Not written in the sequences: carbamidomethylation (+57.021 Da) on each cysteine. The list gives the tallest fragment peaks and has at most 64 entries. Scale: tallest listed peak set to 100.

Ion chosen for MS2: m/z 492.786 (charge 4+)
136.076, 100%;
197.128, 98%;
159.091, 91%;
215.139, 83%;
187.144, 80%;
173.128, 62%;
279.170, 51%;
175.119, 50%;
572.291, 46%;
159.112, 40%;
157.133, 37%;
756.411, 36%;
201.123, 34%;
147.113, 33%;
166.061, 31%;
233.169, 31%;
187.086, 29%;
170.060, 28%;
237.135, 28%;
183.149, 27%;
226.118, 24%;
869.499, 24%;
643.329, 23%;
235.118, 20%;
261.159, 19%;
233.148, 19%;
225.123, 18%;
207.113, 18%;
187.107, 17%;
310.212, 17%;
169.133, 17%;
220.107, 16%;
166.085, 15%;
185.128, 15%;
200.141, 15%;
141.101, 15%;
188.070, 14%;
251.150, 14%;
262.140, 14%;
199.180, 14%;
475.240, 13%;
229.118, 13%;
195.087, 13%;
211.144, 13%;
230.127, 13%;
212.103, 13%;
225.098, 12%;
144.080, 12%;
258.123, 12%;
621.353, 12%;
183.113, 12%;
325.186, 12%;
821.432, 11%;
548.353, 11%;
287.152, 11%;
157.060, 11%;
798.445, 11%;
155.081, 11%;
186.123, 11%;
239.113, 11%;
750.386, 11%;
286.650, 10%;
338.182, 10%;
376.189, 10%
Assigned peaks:
- 175.119: y1 +R
- 338.182: y2 +Y
- 475.240: y3 +H
- 572.291: y4 +P
- 286.650: y4++
- 643.329: y5 +A
- 756.411: y6 +L
- 869.499: y7 +L
- 225.123: b2 +[Gln->pyro-Glu]-QL
- 207.113: b2-H2O
- 197.128: a2
- 325.186: int. PIN
- 136.076: imm(Y)
Interpretation: [Gln->pyro-Glu]-QLSVVHPINKLLAPHYR 99%
Mods: cyclisation to pyroglutamate on the N-terminus | Calculated monoisotopic mass: 1967.1105 Da | Share of listed intensity explained: 28% | Cleavages seen: 8 of 16 | Observed mass: 1967.115 Da | Order taken from the database: Q1-L2, S3-K10

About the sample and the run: Digestion of the proteins employed trypsin. Ions fragmented via HCD.